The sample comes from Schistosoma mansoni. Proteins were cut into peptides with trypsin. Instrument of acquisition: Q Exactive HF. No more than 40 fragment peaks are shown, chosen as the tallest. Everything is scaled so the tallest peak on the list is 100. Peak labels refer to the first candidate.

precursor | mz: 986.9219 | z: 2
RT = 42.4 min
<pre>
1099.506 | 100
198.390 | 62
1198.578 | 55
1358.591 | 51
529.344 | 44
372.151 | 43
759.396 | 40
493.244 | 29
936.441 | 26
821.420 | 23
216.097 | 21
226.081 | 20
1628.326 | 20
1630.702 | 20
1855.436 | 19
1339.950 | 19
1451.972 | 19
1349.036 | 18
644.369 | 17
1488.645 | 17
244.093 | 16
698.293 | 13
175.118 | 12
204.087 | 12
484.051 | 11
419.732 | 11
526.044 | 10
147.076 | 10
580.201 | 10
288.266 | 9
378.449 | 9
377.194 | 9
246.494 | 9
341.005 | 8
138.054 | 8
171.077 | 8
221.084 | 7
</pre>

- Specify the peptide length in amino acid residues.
  Residue count: 16.

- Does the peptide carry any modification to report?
  Yes. On the peptide: carbamidomethylation on C6 and carbamidomethylation on C13.

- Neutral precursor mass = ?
  The calculation (m/z − 1.00728) × 2 returns 1971.829 Da.

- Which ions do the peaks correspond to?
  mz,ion
216.10,a2
226.08,b2-H2O
244.09,b2
372.15,b3
493.24,y4
821.42,y7
936.44,y8
1099.51,y9
1198.58,y10

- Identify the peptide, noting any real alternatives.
  NEQNEC[Carbamidomethyl]VYDTNLC[Carbamidomethyl]SVK (firm, 99%)

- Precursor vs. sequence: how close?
  Theoretical m/z = 986.9224, thus error = -0.5 ppm.